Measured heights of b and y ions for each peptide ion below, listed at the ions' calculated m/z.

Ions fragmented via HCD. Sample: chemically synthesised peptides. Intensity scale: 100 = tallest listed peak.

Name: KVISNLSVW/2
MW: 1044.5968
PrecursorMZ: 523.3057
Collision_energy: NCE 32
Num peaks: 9
205.097 100 y1
228.171 2 b2
304.166 19 y2
341.255 11 b3
371.727 3 b7^2
542.330 15 b5
655.414 17 b6
742.446 30 b7
841.514 33 b8

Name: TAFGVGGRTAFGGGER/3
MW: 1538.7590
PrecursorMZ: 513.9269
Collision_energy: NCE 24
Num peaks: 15
173.092 27 b2
304.162 1 y2
311.651 1 y6^2
320.160 5 b3
377.182 4 b4
475.226 4 y5
476.250 3 b5
504.254 5 y10^2
532.765 54 y11^2
533.272 25 b6
582.299 17 y12^2
610.810 70 y13^2
622.294 3 y6
684.344 100 y14^2
719.863 5 y15^2

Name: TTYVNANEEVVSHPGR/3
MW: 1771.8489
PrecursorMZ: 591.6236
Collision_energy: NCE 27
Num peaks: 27
203.103 32 b2
232.140 1 y2
277.146 3 y5^2
326.680 3 y6^2
329.193 31 y3
366.166 13 b3
376.214 2 y7^2
440.735 3 y8^2
465.234 4 b4
466.252 12 y4
505.257 4 y9^2
553.284 27 y5
562.278 20 y10^2
597.797 24 y11^2
652.353 23 y6
654.818 100 y12^2
704.352 68 y13^2
722.839 1 b13^2
751.421 10 y7
785.884 90 y14^2
836.408 7 y15^2
880.464 9 y8
1009.506 7 y9
1022.443 2 b9
1123.549 7 y10
1194.586 3 y11
1308.629 4 y12

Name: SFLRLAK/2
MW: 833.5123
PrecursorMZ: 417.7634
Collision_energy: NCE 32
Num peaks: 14
147.113 25 y1
218.150 8 y2
235.108 17 b2
252.650 5 b4^2
300.713 3 y5^2
331.234 4 y3
348.192 1 b3
374.247 18 y6^2
487.335 18 y4
504.293 30 b4
600.419 100 y5
617.377 17 b5
688.414 25 b6
747.488 13 y6